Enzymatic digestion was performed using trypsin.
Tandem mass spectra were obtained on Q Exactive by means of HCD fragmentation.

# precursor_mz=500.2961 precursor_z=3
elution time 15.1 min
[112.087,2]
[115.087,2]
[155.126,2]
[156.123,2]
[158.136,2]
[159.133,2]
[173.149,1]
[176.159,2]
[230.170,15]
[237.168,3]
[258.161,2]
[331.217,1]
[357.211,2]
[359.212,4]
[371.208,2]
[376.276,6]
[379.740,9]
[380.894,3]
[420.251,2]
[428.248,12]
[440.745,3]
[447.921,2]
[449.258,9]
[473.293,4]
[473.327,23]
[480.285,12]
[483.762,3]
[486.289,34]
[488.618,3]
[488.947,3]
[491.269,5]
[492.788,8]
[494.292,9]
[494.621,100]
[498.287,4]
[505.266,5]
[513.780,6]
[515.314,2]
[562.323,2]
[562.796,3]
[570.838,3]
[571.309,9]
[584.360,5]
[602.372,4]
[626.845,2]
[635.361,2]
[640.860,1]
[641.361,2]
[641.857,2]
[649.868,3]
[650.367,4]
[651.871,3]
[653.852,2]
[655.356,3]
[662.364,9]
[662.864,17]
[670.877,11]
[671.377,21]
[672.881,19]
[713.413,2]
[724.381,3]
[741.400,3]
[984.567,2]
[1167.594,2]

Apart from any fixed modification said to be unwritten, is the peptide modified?
Yes, specifically a TMT 6/10/11-plex tag on the N-terminus and a TMT 6/10/11-plex tag on K8.

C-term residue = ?
K = lysine.

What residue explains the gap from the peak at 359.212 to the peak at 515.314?
Delta = 156.102; match: arginine (R) (residue mass 156.101).

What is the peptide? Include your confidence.
1. (tmt)-ERPEREPK(tmt) - 0.99

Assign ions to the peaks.
imm. R-NH3 112.087, intact tag 230.170, y2^2 237.168, b2^2 258.161, a1 331.217, b1 359.212, b4^2 371.208, y1 376.276, y4^2 379.740, y7^3 380.894, b5-NH3^2 440.745, b5^2 449.258, y2 473.327, y6^2 492.788, precursor-H2O^3 494.292, precursor-NH3^3 494.621, b2-NH3 498.287, b6-NH3^2 505.266, b6^2 513.780, b2 515.314, y7-NH3^2 562.323, y7^2 570.838, y3-H2O 584.360, y3 602.372, b4-NH3 724.381, y6 984.567